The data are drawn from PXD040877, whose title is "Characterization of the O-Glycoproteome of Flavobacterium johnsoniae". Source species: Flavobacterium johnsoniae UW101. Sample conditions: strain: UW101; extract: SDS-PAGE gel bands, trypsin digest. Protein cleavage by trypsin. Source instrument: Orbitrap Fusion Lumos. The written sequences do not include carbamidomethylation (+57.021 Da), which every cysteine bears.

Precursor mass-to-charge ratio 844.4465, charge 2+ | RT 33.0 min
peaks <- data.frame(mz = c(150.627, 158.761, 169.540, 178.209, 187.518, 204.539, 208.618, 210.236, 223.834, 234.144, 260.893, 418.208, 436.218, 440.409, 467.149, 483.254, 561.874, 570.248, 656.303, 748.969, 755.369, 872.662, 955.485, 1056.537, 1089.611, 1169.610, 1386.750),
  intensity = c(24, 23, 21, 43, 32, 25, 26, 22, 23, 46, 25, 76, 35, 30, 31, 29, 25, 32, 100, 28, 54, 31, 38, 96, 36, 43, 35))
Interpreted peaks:
ion	m/z
y2+ +SK	234.144
y3+ +W[Oxidation]	436.218
y5+ +GY	656.303
y6+ +V	755.369
y8+ +SI	955.485
y9+ +T	1056.537
y10+ +I	1169.610
b11+	1089.611
y3-H2O+	418.208
Top candidate: KSTTTITSIVGYW[Oxidation]SK
How sure: 90%
Other contenders: none
Elemental formula: C76H122N18O25 | Monoisotopic mass: 1686.8829 Da | Share of listed intensity explained: 51% | From protein: Hypothetical lipoprotein (Fjoh_0405, A5FMX3) | Position in protein: 192-206 | Protein's organism: Flavobacterium johnsoniae | Measured neutral mass: 1686.878 Da